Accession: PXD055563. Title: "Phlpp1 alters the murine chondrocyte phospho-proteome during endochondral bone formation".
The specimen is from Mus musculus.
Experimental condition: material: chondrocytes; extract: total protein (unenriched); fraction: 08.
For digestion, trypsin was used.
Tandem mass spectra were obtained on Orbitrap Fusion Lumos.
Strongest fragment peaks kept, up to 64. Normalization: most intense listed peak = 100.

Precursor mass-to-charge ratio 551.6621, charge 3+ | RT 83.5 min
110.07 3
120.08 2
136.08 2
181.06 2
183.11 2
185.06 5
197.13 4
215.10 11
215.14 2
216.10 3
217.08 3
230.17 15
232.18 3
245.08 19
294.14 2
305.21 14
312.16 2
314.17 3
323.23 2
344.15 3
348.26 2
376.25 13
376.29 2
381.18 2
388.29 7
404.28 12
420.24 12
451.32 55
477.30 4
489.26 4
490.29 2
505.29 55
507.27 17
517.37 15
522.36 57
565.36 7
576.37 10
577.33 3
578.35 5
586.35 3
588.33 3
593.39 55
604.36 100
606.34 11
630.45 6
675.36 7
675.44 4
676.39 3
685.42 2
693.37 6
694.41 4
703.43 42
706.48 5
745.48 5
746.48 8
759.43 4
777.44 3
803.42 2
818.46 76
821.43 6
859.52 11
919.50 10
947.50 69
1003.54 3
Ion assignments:
451.32 → y1 +K(tmtpro)
522.36 → y2 +A
593.39 → y3 +A
706.48 → y4 +I
376.25 → b1 +(tmtpro)-A
505.29 → b2 +E
604.36 → b3 +V
703.43 → b4 +V
818.46 → b5 +D
947.50 → b6 +E
586.35 → b3-18
685.42 → b4-18
348.26 → a1
477.30 → a2
576.37 → a3
675.44 → a4
919.50 → a6
215.10 → internal VD
217.08 → internal DE-28
245.08 → internal DE
314.17 → internal VVD
344.15 → internal VDE
305.21 → cleaved tag
Best hit: (tmtpro)-AEVVDEIAAK(tmtpro)
How sure: 99%
Modified residues: a TMTpro tag on the N-terminus and a TMTpro tag on K10
Molecular formula: C61[13C]14H127N13[15N]4O23
Monoisotopic mass: 1651.9642 Da
Error: +0.2 ppm
Explained intensity: 74%
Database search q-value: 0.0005
Protein: Nuclear protein localization protein 4 homolog (Nploc4, P60670)
Organism: Mus musculus
Precursor neutral mass: 1651.964 Da
Residues whose order the peaks leave open: none